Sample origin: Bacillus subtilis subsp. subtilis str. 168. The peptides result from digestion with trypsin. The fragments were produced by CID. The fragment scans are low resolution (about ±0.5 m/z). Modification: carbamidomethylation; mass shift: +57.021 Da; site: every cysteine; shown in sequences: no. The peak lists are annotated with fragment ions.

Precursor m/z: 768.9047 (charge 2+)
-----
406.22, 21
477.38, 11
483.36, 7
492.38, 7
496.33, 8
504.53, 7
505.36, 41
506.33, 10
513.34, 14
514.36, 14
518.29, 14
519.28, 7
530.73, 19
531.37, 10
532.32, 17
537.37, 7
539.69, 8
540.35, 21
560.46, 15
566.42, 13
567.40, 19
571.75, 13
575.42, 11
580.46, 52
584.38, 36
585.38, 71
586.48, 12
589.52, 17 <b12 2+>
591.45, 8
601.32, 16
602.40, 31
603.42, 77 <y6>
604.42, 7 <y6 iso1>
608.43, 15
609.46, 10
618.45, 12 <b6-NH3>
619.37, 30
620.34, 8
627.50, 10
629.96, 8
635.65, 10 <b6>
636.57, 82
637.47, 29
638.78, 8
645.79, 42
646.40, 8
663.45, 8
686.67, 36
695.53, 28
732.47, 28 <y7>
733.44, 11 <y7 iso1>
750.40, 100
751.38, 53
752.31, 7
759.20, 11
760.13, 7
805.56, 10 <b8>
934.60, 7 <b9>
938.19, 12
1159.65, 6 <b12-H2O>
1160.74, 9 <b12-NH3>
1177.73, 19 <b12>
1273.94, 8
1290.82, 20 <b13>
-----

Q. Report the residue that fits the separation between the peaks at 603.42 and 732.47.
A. The distance between the peaks is 129.05, which fits the residue mass of glutamate (E), 129.04.

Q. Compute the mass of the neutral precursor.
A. The expression (m/z − 1.00728) × 2 evaluates to 1535.795 Da.

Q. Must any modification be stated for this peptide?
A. No reportable modification.

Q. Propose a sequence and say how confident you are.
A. QIAHNAGLEGSVIVE
Est. probability: 0.99

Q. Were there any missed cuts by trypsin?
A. There are none.

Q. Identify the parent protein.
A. Chaperonin GroEL (groEL, P28598), residues 450 to 464.

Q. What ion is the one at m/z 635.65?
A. What appears at m/z 635.65 is b6, namely the first 6 residues (QIAHNA), charge 1+.